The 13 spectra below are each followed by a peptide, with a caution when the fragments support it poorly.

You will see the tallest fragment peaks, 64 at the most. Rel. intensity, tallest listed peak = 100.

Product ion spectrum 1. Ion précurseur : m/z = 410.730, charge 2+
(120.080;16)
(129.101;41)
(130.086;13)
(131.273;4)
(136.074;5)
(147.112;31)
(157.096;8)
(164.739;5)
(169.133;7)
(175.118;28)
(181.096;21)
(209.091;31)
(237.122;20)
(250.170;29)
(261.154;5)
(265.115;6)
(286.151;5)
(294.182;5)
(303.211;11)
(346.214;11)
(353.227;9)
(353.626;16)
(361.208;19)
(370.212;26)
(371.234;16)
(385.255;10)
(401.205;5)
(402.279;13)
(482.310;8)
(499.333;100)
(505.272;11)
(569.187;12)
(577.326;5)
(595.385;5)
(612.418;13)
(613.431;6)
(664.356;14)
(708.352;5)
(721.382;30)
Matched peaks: nothing assigned
Candidates, best first: no peptide assigned

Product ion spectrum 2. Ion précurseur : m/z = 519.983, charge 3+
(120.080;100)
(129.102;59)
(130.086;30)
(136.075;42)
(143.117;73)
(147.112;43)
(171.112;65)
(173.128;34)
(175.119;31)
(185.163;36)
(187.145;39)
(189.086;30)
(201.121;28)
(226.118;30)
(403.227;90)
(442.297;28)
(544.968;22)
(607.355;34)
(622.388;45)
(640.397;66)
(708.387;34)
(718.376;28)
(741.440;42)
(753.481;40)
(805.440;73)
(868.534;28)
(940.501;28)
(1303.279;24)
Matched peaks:
403.227: y7^2
805.440: y7
640.397: b6
129.102: y1-H2O
622.388: b6-H2O
147.112: y1
741.440: y7-CH4SO
753.481: b7
607.355: y5
708.387: y6
130.086: y1-NH3
442.297: b4
Candidates, best first:
- KSILPTIPTSLM[Oxidation]LK 0.90
PTMs: oxidation on M12; From protein: Serine/threonine-protein phosphatase 2A regulatory subunit rsa-1 (rsa-1, O02217)

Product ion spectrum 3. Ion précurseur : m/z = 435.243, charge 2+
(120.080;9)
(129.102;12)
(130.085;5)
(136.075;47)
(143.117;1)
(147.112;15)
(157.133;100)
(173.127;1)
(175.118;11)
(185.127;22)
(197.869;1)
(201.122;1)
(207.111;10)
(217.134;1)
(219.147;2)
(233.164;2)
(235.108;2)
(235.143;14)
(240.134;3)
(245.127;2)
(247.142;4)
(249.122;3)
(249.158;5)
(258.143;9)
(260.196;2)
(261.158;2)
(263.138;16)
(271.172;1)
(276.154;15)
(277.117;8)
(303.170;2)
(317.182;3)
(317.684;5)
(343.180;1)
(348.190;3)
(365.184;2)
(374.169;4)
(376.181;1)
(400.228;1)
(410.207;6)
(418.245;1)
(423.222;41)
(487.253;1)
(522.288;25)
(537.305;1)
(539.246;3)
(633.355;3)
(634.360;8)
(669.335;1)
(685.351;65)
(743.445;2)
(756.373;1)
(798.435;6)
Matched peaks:
157.133: a2
685.351: y5
136.075: imm Y
423.222: y3
522.288: y4
185.127: b2
263.138: internal-YV
147.112: y1
276.154: y2
235.143: internal-YV-CO
129.102: y1-H2O
120.080: imm F
258.143: y2-H2O
277.117: internal-FE
410.207: internal-YVF
798.435: y6
130.085: y1-NH3
247.142: internal-VF
539.246: internal-YVFE
249.122: internal-FE-CO
348.190: b3
219.147: internal-VF-CO
343.180: y5^2
Candidates, best first:
- ALYVFEK 0.95
PTMs: none; From protein: Tetratricopeptide repeat protein 7 N-terminal domain-containing protein (ttc-7, H2KYB6)

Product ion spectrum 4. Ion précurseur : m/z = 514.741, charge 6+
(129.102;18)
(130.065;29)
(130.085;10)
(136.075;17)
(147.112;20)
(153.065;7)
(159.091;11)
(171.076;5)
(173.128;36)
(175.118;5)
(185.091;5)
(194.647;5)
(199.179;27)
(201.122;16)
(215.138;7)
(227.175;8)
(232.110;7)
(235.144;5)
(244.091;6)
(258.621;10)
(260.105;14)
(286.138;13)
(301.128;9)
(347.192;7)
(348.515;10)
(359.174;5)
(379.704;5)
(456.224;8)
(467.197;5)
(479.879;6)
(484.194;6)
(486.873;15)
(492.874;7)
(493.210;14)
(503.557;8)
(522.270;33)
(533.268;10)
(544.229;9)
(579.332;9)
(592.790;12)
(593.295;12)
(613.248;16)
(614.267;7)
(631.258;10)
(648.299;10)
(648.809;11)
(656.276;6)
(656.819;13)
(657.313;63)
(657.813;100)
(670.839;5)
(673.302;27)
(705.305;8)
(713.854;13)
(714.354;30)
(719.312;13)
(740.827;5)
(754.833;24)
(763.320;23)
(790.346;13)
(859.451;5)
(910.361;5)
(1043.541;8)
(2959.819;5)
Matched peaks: nothing assigned
Candidates, best first: not identified

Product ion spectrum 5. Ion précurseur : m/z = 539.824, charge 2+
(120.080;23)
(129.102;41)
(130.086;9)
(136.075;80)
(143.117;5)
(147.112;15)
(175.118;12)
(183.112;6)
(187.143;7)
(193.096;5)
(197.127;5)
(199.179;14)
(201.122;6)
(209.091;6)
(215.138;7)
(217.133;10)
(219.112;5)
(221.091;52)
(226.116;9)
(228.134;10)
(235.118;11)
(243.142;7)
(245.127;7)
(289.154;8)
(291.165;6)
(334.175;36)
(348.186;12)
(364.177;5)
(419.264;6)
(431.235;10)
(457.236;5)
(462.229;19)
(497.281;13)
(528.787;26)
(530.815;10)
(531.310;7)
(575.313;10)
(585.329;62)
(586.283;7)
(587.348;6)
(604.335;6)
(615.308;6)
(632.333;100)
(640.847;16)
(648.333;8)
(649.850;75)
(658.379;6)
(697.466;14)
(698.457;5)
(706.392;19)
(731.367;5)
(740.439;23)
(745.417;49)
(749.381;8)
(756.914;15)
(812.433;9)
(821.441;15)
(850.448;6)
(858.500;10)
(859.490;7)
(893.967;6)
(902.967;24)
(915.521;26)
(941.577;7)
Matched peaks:
129.102: y1-H2O
915.521: b8-NH3
120.080: imm F
147.112: y1
697.466: y6
235.118: b2
530.815: precursor-H2O^2
130.086: y1-NH3
941.577: y8
531.310: precursor-NH3^2
364.177: b3-H2O
Candidates, best first:
- HPFPIIQVK 0.60

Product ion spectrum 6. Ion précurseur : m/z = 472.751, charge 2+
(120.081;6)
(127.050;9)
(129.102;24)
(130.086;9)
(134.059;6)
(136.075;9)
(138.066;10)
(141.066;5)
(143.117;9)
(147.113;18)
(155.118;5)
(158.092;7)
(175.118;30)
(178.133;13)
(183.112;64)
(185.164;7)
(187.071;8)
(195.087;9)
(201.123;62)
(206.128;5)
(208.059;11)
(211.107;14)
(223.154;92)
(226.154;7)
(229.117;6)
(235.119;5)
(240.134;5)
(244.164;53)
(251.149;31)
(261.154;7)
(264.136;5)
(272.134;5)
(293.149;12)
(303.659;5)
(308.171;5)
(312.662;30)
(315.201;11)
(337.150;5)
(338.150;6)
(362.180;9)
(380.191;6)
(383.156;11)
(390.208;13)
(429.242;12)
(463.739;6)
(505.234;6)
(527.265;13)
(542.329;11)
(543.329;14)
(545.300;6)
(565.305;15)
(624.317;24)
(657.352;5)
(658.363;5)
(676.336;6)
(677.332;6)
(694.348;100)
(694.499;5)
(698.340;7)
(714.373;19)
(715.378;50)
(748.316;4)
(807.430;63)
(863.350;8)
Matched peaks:
694.348: y5
223.154: a2
807.430: y6
251.149: b2
175.118: y1
565.305: y4
362.180: b3-H2O
136.075: imm Y
158.092: y1-NH3
380.191: b3
676.336: y5-H2O
463.739: precursor-H2O^2
272.134: y2-NH3
Candidates, best first:
- HIELYNR 0.70

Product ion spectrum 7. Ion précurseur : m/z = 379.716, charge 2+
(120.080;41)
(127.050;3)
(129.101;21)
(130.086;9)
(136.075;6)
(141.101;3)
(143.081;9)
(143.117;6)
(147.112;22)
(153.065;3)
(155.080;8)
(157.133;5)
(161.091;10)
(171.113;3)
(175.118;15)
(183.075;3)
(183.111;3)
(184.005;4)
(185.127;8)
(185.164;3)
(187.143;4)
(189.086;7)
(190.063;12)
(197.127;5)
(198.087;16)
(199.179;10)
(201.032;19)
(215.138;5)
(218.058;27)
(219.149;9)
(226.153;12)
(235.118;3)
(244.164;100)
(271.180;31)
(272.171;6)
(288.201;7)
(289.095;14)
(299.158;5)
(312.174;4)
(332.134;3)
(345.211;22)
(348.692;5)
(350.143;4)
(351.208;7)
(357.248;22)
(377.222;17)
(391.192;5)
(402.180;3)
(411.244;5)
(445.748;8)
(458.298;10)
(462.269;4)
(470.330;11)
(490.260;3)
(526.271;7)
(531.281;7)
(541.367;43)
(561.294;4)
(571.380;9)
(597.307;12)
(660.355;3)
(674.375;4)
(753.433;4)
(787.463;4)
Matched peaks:
244.164: y2
541.367: y5
218.058: b2
357.248: y3
147.112: y1
129.101: y1-H2O
289.095: b3
190.063: a2
226.153: y2-H2O
470.330: y4
130.086: y1-NH3
402.180: b4
Candidates, best first:
- GC[Carbamidomethyl]AILPK 0.95
PTMs: carbamidomethylation on C2; From protein: NADP-dependent oxidoreductase domain-containing protein (C07D8.6, P91020)

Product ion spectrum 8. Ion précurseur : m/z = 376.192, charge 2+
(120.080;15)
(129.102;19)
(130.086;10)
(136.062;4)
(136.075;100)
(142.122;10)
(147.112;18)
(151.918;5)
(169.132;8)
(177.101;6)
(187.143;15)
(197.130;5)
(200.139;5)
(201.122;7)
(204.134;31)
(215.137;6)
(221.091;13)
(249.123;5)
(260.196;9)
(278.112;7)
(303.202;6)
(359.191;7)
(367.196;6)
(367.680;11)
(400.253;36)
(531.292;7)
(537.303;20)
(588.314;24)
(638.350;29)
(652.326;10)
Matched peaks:
136.075: imm Y
400.253: y4
204.134: y2
588.314: y6
129.102: y1-H2O
147.112: y1
221.091: b2
367.680: precursor-NH3^2
130.086: y1-NH3
531.292: y5
303.202: y3
Candidates, best first:
- YGMPVGK 0.90
PTMs: none; From protein: Pre-RNA processing 21 (prp-21, G5ECL3)

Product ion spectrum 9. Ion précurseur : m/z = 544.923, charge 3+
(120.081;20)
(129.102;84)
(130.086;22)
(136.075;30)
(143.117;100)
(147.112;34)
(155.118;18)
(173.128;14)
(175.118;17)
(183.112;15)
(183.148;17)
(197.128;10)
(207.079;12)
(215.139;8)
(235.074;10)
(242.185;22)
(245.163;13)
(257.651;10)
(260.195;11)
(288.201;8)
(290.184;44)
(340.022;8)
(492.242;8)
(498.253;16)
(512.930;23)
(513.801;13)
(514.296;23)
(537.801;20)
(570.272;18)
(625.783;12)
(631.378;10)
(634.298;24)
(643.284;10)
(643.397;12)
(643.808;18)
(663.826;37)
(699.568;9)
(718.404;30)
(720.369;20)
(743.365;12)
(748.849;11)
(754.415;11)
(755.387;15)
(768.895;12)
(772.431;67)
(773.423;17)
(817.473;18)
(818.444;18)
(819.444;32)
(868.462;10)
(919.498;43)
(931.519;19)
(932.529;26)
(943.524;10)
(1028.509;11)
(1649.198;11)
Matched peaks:
129.102: y1-H2O
147.112: y1
634.298: y10-H2O^2
130.086: y1-NH3
242.185: y2-H2O
570.272: y9-NH3^2
755.387: y6
743.365: y12^2
207.079: a2
260.195: y2
1028.509: y8
868.462: y7
235.074: b2
Candidates, best first:
- M[Oxidation]SIEQC[Carbamidomethyl]LDHGWLK 0.95
PTMs: oxidation on M1 and carbamidomethylation on C6; From protein: Serine/threonine-protein kinase dkf-1 (dkf-1, Q9XUJ7)

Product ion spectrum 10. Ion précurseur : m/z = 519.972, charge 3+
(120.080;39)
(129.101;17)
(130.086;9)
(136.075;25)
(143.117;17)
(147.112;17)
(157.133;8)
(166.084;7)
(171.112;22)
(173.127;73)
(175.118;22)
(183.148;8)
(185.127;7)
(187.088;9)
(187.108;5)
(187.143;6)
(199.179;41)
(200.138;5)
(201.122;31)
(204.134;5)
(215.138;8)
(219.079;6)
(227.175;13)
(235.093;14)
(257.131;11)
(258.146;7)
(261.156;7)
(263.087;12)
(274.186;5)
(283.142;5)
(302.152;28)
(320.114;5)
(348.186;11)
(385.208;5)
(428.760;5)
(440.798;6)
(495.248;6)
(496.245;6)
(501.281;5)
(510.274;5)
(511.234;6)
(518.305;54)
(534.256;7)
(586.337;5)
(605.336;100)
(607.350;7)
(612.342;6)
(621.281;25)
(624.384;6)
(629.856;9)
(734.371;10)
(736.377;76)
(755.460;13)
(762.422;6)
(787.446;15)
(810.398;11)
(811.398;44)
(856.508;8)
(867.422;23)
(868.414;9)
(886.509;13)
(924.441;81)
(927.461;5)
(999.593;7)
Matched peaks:
173.127: a2
201.122: b2
136.075: imm Y
129.101: y1-H2O
147.112: y1
787.446: y6
886.509: y7
130.086: y1-NH3
629.856: y11^2
258.146: y2-NH3
607.350: y5-NH3
999.593: y8
624.384: y5
586.337: y10^2
Candidates, best first:
- TVVSATIVYHLVQK 0.99
PTMs: none; From protein: Regulator of nonsense transcripts 1 (smg-2, O76512)

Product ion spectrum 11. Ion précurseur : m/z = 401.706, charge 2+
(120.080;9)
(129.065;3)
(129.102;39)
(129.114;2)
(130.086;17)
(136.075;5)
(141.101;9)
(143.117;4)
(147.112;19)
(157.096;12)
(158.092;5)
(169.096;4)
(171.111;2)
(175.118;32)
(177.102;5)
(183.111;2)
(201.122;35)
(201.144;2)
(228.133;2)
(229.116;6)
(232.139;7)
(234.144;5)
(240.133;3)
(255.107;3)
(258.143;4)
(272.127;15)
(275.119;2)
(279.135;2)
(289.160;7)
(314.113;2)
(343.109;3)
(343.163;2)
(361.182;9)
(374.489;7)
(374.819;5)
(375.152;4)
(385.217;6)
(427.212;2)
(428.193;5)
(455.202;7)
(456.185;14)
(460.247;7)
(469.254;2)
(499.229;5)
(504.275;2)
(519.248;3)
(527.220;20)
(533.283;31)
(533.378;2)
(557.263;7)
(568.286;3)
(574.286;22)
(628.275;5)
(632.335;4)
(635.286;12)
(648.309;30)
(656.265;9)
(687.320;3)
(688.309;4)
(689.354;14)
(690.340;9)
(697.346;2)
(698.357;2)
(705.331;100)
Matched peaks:
201.122: a2
175.118: y1
574.286: y5
361.182: y3
557.263: y5-NH3
460.247: y4
232.139: y2
229.116: b2
158.092: y1-NH3
279.135: y5-NH3^2
343.163: b3
129.114: imm R
Candidates, best first:
- DLNVEGR 0.70

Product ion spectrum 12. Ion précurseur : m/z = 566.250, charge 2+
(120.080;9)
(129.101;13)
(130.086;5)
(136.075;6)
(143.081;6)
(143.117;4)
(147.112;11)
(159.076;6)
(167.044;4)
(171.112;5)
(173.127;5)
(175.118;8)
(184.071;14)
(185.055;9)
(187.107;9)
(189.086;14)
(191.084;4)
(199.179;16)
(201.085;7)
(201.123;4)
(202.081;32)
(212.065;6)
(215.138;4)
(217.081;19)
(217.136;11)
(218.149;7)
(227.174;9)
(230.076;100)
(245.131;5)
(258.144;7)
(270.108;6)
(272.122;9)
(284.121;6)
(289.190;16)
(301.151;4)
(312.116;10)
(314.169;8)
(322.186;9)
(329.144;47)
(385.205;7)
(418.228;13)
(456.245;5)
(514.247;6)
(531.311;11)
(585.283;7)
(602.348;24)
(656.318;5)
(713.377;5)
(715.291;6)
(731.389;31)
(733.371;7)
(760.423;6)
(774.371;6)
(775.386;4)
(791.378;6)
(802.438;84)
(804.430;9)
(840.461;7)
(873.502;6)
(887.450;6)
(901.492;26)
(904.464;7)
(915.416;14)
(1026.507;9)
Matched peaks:
217.081: b2
189.086: a2
915.416: y7
322.186: y2
120.080: imm F
175.118: y1
715.291: y5
136.075: imm Y
Candidates, best first:
- SEISYDDFR 0.60

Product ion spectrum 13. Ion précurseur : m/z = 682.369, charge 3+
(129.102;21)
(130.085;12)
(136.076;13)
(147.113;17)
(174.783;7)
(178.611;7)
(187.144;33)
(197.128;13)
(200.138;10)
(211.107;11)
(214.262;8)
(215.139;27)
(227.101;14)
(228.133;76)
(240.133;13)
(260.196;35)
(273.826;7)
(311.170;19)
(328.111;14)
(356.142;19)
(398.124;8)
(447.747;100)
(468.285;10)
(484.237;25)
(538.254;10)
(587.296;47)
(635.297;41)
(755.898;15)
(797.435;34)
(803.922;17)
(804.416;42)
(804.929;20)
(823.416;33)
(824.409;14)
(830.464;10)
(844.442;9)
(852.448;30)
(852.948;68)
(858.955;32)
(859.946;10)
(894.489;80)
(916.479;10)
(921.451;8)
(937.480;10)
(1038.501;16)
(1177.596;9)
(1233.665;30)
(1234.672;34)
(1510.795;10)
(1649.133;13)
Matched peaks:
447.747: y8^2
894.489: y8
587.296: y5
635.297: internal-PPIPDD
260.196: y2
797.435: y7
1234.672: y11 iso1
187.144: a2
858.955: y15^2
1233.665: y11
215.139: b2
484.237: internal-PEEK
129.102: y1-H2O
356.142: internal-PEE
311.170: b3-H2O
147.113: y1
1038.501: b9
227.101: internal-PE
328.111: internal-PDD
197.128: b2-H2O
130.085: y1-NH3
538.254: b5-NH3
Candidates, best first:
- LTNPEEKPEIPPIPDDIK 0.90
PTMs: none; From protein: Cell death abnormality protein 12 (ced-12, Q8STE5)

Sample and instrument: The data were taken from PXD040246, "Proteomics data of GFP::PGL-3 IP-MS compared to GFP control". This one is from Caenorhabditis elegans. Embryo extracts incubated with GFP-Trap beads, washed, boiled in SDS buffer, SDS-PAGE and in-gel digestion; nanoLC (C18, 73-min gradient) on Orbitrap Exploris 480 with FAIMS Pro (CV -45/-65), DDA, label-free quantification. Experimental condition: material: embryos; treatment: heat stress (26 °C); extract: GFP-Trap immunoprecipitation. Digestion protease: trypsin. The instrument was Orbitrap Exploris 480, and the fragmentation method was HCD.